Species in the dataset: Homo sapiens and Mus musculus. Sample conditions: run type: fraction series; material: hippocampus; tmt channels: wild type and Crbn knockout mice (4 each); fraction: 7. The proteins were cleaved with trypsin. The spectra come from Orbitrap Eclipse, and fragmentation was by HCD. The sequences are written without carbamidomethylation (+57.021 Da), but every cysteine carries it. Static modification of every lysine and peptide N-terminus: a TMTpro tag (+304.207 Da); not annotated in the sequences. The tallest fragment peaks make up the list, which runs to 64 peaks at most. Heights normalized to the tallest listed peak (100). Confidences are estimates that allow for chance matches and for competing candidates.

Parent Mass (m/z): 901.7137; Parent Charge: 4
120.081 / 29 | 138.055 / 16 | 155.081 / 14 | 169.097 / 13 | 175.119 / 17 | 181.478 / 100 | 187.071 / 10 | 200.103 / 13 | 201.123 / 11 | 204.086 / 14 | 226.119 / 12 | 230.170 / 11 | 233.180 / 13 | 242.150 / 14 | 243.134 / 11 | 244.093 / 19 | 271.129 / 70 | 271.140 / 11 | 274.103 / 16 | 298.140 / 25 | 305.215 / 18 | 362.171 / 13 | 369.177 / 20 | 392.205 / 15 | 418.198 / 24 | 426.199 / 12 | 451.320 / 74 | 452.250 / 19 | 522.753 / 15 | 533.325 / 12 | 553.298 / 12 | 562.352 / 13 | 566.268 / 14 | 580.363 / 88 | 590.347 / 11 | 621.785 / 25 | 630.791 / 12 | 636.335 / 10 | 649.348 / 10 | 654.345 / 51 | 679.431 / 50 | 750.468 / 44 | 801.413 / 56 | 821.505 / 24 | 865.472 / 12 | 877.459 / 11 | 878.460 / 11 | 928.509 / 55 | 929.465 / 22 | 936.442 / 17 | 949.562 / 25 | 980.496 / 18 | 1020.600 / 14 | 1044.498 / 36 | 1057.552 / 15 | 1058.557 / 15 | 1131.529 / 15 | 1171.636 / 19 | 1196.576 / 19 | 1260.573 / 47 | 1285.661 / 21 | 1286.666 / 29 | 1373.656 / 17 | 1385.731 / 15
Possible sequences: {"M[Oxidation]TTFQDSELSGELQAALSGPAEAGAAAVEK": "secure, 99%"}
PTMs: oxidation on M1
Mass error: -0.4 ppm
Matched intensity: 61%
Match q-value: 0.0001
Source protein: Caskin-1 (Caskin1, Q6P9K8)
Protein positions: 653-682
Species: Mus musculus
Precursor neutral mass: 3602.826 Da
Residues whose order the peaks leave open: S10-E22, G24-A25
Fragment matches: 120.081 imm F, 155.081 int. GP, 169.097 int. PA, 187.071 int. GE, 200.103 int. QA, 201.123 int. LS, 226.119 int. GPA, 242.150 int. LQ, 243.134 int. EL, 244.093 int. QD, 271.140 int. QAA, 274.103 int. SGE, 298.140 int. PAE, 305.215 cleaved tag, 369.177 int. PAEA, 426.199 int. PAEAG, 451.320 y1, 452.250 b1, 553.298 b2, 562.352 y2-H2O, 580.363 y2, 590.347 b3-CH4SO, 636.335 b3-H2O, 654.345 b3, 679.431 y3, 750.468 y4, 801.413 b4, 821.505 y5, 865.472 b5-CH4SO, 929.465 b5, 949.562 y7, 980.496 b6-CH4SO, 1020.600 y8, 1044.498 b6, 1131.529 b7, 1196.576 b8-CH4SO, 1260.573 b8, 1373.656 b9